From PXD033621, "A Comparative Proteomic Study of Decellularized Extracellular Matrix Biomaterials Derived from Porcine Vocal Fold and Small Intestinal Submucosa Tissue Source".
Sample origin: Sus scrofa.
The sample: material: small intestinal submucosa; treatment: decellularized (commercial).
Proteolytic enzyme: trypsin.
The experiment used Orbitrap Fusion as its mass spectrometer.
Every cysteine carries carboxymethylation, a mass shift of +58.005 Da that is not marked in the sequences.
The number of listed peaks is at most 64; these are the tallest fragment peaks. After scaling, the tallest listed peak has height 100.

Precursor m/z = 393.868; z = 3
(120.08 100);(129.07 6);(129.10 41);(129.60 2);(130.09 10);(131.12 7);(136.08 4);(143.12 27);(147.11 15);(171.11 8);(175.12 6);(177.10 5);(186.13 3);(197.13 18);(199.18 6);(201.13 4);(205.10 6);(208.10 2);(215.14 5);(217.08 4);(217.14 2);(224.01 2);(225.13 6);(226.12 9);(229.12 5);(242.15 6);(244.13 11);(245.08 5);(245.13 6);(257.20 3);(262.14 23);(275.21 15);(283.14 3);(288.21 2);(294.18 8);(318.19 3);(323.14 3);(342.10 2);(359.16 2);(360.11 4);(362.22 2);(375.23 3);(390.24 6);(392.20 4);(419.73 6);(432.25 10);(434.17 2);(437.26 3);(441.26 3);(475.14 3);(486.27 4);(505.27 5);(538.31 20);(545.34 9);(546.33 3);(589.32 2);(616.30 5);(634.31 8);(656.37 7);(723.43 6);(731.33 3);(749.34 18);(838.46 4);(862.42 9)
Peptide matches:
1. FGLLDEDDKK (confidence 99%)
Modified residues: none; Molecular formula: C52H82N12O19; Share of listed intensity explained: 61%; Order not fixed by the main ion series: F1-G2
Fragment assignments:
F immonium 120.08
y1-H2O 129.10
y2-NH3(2+) 129.60
y1-NH3 130.09
internal-GL-CO 143.12
y1 147.11
internal-GL 171.11
a2 177.10
internal-LD-CO 201.13
b2 205.10
internal-DE-CO 217.08
internal-LD 229.12
y4-H2O(2+) 244.13
internal-DE 245.08
y2-H2O 257.20
y2 275.21
b3 318.19
internal-DED-H2O 342.10
internal-DDK 359.16
internal-DED 360.11
y3 390.24
internal-DEDD 475.14
y4 505.27
y5-H2O 616.30
y5 634.31
y6-H2O 731.33
y6 749.34
y7 862.42